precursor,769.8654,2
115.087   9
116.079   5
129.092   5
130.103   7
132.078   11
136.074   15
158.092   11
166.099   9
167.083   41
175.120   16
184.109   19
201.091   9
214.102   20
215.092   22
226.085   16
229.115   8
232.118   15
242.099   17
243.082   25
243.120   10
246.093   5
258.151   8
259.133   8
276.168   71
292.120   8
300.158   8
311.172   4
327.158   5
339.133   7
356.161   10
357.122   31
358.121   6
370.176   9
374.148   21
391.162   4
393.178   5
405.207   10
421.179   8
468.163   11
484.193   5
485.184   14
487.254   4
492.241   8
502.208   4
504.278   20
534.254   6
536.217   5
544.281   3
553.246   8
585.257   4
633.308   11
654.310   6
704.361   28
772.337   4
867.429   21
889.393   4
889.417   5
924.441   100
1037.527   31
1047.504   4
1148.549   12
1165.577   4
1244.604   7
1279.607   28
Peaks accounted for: y1 +R = 175.120 | y2 +T = 276.168 | y3 +E = 405.207 | y4 +V = 504.278 | y5 +E = 633.308 | y6 +A = 704.361 | y7 +Y = 867.429 | y8 +G = 924.441 | y9 +L = 1037.527 | y10 +Q = 1165.577 | y11 +N = 1279.607 | b3 +QMN = 374.148 | b4 +Q = 502.208 | y1-NH3 = 158.092 | y2-H2O = 258.151 | y4-NH3 = 487.254 | y10-NH3 = 1148.549 | b2-H2O = 242.099 | b2-NH3 = 243.082 | b3-NH3 = 357.122 | b4-H2O = 484.193 | b4-NH3 = 485.184 | b6-H2O = 654.310 | b8-NH3 = 889.393 | int. AEV = 300.158 | Imm-Y = 136.074
Peptide: QMNQLGYAEVETR
Conf.: 0.99
Modifications: none; Molecular formula: C64H103N19O23S; Theoretical neutral mass: 1537.7195 Da; Mass error: -2.1 ppm; Matched intensity: 60%; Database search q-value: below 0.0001; Protein: Cytochrome bc1 complex cytochrome b subunit (qcrB, Q79VE9); Observed mass: 1537.716 Da

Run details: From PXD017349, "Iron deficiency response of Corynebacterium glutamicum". organism=Corynebacterium glutamicum ATCC 13032. Sample details: strain: ATCC 13032; genotype: wild type; material: cells; medium: glucose minimal medium; time: late exponential phase; treatment: regular iron; dose: 36 µM iron. Protease: trypsin. These spectra were measured on TripleTOF 6600.